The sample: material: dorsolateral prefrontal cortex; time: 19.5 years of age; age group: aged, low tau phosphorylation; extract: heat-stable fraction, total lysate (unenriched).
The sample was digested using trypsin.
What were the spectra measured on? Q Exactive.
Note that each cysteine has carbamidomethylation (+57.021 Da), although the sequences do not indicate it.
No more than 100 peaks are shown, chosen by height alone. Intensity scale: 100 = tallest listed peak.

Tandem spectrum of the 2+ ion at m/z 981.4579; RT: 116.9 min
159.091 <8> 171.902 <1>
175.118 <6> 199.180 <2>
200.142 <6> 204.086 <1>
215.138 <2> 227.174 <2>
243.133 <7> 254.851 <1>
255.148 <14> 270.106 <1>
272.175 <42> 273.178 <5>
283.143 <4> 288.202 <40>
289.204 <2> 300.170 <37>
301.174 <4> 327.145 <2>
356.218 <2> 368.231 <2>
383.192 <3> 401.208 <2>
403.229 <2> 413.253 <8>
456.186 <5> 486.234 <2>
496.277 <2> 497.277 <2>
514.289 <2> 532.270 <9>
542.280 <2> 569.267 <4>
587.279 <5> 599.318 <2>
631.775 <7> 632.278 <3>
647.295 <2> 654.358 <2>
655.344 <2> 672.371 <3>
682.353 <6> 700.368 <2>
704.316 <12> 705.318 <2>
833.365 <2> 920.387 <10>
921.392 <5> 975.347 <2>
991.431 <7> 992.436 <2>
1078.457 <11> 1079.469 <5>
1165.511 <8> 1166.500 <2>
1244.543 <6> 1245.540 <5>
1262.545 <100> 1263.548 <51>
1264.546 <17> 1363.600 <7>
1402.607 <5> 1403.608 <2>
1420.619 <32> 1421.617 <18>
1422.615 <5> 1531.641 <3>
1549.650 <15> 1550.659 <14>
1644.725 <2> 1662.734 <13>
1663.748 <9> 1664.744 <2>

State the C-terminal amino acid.
Arginine, R.

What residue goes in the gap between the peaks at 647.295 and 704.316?
The gap comes to 57.021. The residue that fits is glycine (G), residue mass 57.021.

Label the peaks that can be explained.
* 175.118 = y1+
* 288.202 = y2+
* 403.229 = y3+
* 532.270 = y4+
* 647.295 = y5+
* 704.316 = y6+
* 833.365 = y7+
* 920.387 = y8+
* 991.431 = y9+
* 1078.457 = y10+
* 1165.511 = y11+
* 1262.545 = y12+
* 631.775 = y12++
* 1363.600 = y13+
* 1420.619 = y14+
* 1549.650 = y15+
* 1662.734 = y16+
* 300.170 = b2+
* 413.253 = b3+
* 599.318 = b5+
* 700.368 = b6+
* 1244.543 = y12-H2O+
* 1402.607 = y14-H2O+
* 1531.641 = y15-H2O+
* 1644.725 = y16-H2O+
* 682.353 = b6-H2O+
* 272.175 = a2+
* 672.371 = a6+
* 199.180 = internal-LL-CO
* 215.138 = internal-LE-CO
* 227.174 = internal-LL
* 243.133 = internal-LE
* 356.218 = internal-LLE
* 159.091 = immonium W
* 273.178 = a2+ isotope
* 289.204 = y2+ isotope
* 301.174 = b2+ isotope
* 632.278 = y12++ isotope
* 705.318 = y6+ isotope
* 921.392 = y8+ isotope
* 992.436 = y9+ isotope
* 1079.469 = y10+ isotope
* 1245.540 = y12-H2O+ isotope
* 1263.548 = y12+ isotope
* 1264.546 = y12+ 2nd isotope
* 1403.608 = y14-H2O+ isotope
* 1421.617 = y14+ isotope
* 1422.615 = y14+ 2nd isotope
* 1550.659 = y15+ isotope
* 1663.748 = y16+ isotope
* 1664.744 = y16+ 2nd isotope

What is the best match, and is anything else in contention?
WLLEGTPSSASEGDEDLR (0.99)

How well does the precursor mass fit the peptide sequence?
The theoretical value, m/z 981.4580, yields a relative error of -0.1 ppm.

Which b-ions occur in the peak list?
b2, b3, b5 and b6.

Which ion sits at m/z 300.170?
The peak at m/z 300.170 belongs to b2+, i.e. the first 2 residues (WL), charge 1+.

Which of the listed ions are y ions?
y1, y2, y3, y4, y5, y6, y7, y8, y9, y10, y11, y12, y13, y14, y15 and y16.